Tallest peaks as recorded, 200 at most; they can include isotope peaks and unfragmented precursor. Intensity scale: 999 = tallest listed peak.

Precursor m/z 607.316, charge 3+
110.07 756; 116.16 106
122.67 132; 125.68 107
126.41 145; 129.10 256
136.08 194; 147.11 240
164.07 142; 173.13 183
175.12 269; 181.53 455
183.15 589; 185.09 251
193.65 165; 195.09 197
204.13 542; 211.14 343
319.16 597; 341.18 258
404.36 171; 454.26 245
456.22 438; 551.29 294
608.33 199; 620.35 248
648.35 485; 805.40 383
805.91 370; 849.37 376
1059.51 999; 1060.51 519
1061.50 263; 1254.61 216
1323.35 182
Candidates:
* LPSGVIGHPITYEHN[Deamidated]GK [secure]
PTMs: deamidation on N15; Theoretical neutral mass: 1818.9264 Da; Intensity explained: 67%; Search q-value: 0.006; Source protein: Methanol dehydrogenase large subunit (MxaF1) (mxaF, D5MI78); Protein positions: 529-545; Observed mass: 1818.926 Da
Peak identities:
| m/z | ion |
|---|---|
| 1059.51 | y9 |
| 110.07 | imm. H |
| 319.16 | y3 |
| 183.15 | a2 |
| 204.13 | y2 |
| 1060.51 | y9 13C |
| 456.22 | y4 |
| 805.40 | y15²⁺ |
| 849.37 | y7 |
| 805.91 | y15²⁺ 13C |
| 211.14 | b2 |
| 341.18 | internal-PSGV |
| 129.10 | y1-H2O |
| 185.09 | internal-PS |
| 454.26 | b5 |
| 147.11 | y1 |
| 195.09 | internal-GH |
| 136.08 | imm. Y |

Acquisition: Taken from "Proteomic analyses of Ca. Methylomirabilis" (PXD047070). The sample derives from Methylomirabilis (SeqCode). Experimental condition: treatment: methane-dependent complete denitrification; method: LC-MS/MS data-dependent acquisition. The digestion used trypsin. The spectra were recorded with HCD fragmentation.